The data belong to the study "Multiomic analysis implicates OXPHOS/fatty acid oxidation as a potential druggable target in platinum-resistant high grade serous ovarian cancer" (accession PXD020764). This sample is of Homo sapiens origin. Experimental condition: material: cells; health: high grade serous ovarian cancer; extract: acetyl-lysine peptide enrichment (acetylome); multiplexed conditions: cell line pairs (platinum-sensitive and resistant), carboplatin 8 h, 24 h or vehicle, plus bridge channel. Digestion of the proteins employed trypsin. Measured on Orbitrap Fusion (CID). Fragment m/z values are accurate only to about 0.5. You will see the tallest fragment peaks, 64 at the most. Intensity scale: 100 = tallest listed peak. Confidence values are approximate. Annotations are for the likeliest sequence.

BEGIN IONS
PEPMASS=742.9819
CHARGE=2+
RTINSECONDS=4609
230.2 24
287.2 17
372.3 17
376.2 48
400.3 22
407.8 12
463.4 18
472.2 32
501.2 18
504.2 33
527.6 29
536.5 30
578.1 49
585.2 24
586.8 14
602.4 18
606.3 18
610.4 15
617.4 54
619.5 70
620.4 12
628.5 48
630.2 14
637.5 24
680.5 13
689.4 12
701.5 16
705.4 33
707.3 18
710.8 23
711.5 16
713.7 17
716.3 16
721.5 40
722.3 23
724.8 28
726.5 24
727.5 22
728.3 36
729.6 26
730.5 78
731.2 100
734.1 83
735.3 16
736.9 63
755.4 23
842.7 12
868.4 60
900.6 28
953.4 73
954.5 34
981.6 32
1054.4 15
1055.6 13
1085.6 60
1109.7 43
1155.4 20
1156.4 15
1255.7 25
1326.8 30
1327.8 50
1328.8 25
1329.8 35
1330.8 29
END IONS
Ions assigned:
m/z 734.1: precursor-H2O²⁺
m/z 730.5: y4
m/z 868.4: b6
m/z 1085.6: y7
m/z 617.4: y3
m/z 376.2: y1
m/z 1109.7: b8
m/z 504.2: y2
m/z 981.6: b7
m/z 900.6: y5
m/z 585.2: b4
m/z 755.4: b5
m/z 400.3: b2
m/z 287.2: b1
m/z 372.3: a2
Likeliest peptide: [TMT6plex]-GIGQK[Acetyl]LLQK[TMT6plex]
Certainty: firm
Chemical formula: C62[13C]8H123N15[15N]2O17
Calculated monoisotopic mass: 1483.9492 Da
Precursor error: +0.0 ppm
Share of listed intensity explained: 31%
Backbone bonds with an ion: 7 of 8
Protein's organism: Homo sapiens
Observed mass: 1483.949 Da
Order taken from the database: G3-Q4